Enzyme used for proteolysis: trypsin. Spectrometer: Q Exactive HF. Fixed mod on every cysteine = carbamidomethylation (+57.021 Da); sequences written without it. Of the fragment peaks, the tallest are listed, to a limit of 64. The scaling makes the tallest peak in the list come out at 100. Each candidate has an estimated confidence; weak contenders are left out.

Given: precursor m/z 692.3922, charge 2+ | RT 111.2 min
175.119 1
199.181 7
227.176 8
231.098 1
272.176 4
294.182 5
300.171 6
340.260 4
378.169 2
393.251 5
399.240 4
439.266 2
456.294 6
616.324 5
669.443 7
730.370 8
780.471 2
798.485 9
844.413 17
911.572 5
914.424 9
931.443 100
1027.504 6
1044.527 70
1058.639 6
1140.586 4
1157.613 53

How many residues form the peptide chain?
The peptide is 12 residues long.

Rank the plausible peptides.
LIIISNNCPALR
Probability: 99%

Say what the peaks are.
y8 = 931.44 | y9 = 1044.53 | y10 = 1157.61 | y7 = 844.41 | y8-NH3 = 914.42 | b2 = 227.18 | y6 = 730.37 | a2 = 199.18 | y9-NH3 = 1027.50 | y4 = 456.29 | y5 = 616.32 | y10-NH3 = 1140.59 | b3 = 340.26 | y4-NH3 = 439.27 | y1 = 175.12

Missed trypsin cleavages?
Zero.

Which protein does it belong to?
60S ribosomal protein L30, putative (BN1205_023410, B9PGL1, Toxoplasma gondii), residues 44 to 55.